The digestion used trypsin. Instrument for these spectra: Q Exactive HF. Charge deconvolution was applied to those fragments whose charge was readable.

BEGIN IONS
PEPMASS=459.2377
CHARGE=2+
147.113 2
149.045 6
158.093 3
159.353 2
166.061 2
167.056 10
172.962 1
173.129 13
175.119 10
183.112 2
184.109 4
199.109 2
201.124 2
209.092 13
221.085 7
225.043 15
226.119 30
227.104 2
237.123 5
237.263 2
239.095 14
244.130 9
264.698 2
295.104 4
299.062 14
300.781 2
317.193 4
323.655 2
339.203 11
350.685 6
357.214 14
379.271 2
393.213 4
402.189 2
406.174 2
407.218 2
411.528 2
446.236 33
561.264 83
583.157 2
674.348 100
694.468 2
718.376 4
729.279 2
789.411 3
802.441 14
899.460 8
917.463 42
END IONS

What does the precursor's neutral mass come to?
916.461 Da; that is (m/z − 1.00728) times 2.

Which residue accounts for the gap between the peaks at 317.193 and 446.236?
Between the peaks lies a gap of 129.043, matching glutamate (E), for which the residue mass is 129.043.

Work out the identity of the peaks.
{"y1-17": 158.093, "y1": 175.119, "b2-18": 226.119, "b2-17": 227.104, "b2": 244.130, "y3": 317.193, "b3-18": 339.203, "b3": 357.214, "y7-17^2+": 393.213, "y4": 446.236, "y5": 561.264, "y6": 674.348, "y7": 802.441}

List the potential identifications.
DKLDEAAR [near certain, 99%]